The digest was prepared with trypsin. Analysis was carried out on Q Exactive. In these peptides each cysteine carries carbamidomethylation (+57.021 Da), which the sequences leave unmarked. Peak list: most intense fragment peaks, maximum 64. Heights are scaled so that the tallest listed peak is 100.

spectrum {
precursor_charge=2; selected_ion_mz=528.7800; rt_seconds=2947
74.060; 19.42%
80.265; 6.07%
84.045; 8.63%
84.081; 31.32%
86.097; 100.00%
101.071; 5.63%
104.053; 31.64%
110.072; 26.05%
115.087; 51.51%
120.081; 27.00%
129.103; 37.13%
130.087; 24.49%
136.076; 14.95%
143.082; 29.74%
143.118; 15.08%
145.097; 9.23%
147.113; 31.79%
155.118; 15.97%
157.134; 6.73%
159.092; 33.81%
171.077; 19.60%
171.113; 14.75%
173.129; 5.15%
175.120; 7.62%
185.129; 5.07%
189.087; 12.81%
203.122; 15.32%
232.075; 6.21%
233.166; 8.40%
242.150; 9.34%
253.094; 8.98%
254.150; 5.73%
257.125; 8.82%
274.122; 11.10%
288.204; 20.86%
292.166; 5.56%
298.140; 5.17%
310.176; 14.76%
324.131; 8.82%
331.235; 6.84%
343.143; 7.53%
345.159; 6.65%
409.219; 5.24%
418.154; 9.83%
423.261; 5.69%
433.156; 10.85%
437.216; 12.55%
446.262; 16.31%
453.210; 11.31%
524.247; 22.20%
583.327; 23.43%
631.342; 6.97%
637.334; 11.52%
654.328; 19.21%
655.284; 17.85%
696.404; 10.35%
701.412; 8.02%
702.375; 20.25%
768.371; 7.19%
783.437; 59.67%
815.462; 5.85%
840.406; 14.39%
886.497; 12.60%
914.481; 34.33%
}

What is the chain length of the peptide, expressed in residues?
Its length is 9 residues.

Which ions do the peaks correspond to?
y1 +K at 147.113 | y3 +AI at 331.235 | y4 +D at 446.262 | y5 +H at 583.327 | y5 2+ at 292.166 | y6 +L at 696.404 | y7 +S at 783.437 | y8 +M at 914.481 | b1 +(+43.01)-V at 143.082 | b2 +M at 274.122 | y1-H2O at 129.103 | y1-NH3 at 130.087 | b3-H2O at 343.143 | a1 at 115.087 | int. AI-CO at 157.134 | int. AI at 185.129 | int. HD at 253.094 | int. HDA at 324.131 | int. LHDA at 437.216 | int. SLHD at 453.210 | imm(K-NH3) at 84.081 | imm(L/I) at 86.097 | imm(M) at 104.053 | imm(H) at 110.072

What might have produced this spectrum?
1. (+43.01)-VMSLHDAIK, probability 0.85

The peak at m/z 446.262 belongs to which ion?
The signal at m/z 446.262 corresponds to y4, namely the last 4 residues (DAIK), charge 1+.

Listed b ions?
b1 and b2.

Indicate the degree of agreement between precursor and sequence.
+2.0 ppm, based on a calculated m/z of 528.7790.